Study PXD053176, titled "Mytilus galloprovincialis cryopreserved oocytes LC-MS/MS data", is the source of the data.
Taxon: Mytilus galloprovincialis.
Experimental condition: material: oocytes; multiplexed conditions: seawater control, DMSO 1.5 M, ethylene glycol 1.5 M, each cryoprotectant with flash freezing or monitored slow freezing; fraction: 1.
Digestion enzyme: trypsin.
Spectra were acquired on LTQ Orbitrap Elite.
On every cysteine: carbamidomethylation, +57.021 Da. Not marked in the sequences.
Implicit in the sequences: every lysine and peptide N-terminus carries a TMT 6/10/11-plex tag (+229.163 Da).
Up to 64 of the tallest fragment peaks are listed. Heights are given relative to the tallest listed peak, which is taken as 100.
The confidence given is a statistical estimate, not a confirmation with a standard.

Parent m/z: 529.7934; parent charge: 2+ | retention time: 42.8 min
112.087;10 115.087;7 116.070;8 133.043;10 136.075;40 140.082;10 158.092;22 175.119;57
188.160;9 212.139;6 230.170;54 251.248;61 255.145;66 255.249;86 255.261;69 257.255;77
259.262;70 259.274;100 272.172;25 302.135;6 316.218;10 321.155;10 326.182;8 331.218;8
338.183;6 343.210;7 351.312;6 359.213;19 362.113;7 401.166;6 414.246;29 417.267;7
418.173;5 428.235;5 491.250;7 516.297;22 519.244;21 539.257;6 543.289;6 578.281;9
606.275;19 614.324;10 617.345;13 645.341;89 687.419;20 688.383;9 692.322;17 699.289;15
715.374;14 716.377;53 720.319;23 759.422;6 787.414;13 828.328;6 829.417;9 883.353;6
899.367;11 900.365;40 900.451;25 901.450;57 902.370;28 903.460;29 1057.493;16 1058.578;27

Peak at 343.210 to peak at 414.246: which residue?
Measured gap 71.036 versus residue mass 71.037: a match to alanine (A).

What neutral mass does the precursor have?
The m/z less the proton mass (1.00728), all multiplied by 2, is 1057.572 Da.

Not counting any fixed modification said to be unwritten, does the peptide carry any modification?
No, none.

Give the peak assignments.
112.087 = immonium R-NH3; 158.092 = y1-NH3; 175.119 = y1; 230.170 = cleaved tag; 255.145 = y2-NH3; 272.172 = y2; 302.135 = TAE internal; 316.218 = a1; 326.182 = y3-NH3; 343.210 = y3; 414.246 = y4; 417.267 = a2; 428.235 = b2-NH3; 516.297 = b3; 543.289 = y5; 614.324 = y6; 617.345 = a4; 645.341 = b4; 688.383 = a5; 715.374 = y7; 716.377 = b5; 759.422 = a6; 787.414 = b6; 1058.578 = precursor

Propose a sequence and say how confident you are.
NTAEAAPR
ID confidence: 0.99

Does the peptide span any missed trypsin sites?
Missed cleavages: none.